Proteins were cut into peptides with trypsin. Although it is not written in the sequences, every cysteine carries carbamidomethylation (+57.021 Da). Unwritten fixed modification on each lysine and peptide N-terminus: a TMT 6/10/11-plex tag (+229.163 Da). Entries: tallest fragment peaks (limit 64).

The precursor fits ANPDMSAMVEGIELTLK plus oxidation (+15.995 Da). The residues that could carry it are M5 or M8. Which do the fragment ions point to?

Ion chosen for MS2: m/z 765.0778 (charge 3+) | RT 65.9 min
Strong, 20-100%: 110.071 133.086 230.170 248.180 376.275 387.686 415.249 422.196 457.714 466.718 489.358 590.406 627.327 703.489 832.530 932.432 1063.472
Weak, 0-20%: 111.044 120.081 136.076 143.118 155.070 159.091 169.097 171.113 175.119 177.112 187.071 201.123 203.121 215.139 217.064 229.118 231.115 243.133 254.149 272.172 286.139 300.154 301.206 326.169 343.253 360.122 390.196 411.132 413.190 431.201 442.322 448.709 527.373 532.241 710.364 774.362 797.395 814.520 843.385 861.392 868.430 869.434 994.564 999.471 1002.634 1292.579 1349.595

Compatible with b5 at 774.362, b6 at 861.392 and b7 at 932.432: M5. Not compatible: M8. The site is M5, and the peptide is written ANPDM(+15.99)SAMVEGIELTLK.

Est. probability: 0.99
Interpreted peaks: 143.118 int. GI-CO; 171.113 int. GI; 187.071 int. EG; 201.123 int. VE-CO; 203.121 int. MV-CO; 215.139 int. LT; 229.118 int. VE; 230.170 tag ion; 231.115 int. MV; 243.133 int. IE; 286.139 int. VEG; 300.154 int. EGI; 301.206 b1; 360.122 int. PDM(+15.99); 376.275 y1; 415.249 b2; 489.358 y2; 590.406 y3; 627.327 b4; 703.489 y4; 710.364 b5-CH4SO; 774.362 b5; 797.395 b6-CH4SO; 814.520 y5-H2O; 832.530 y5; 843.385 b6-H2O; 861.392 b6; 868.430 b7-CH4SO; 932.432 b7; 999.471 b8-CH4SO; 1002.634 y7; 1063.472 b8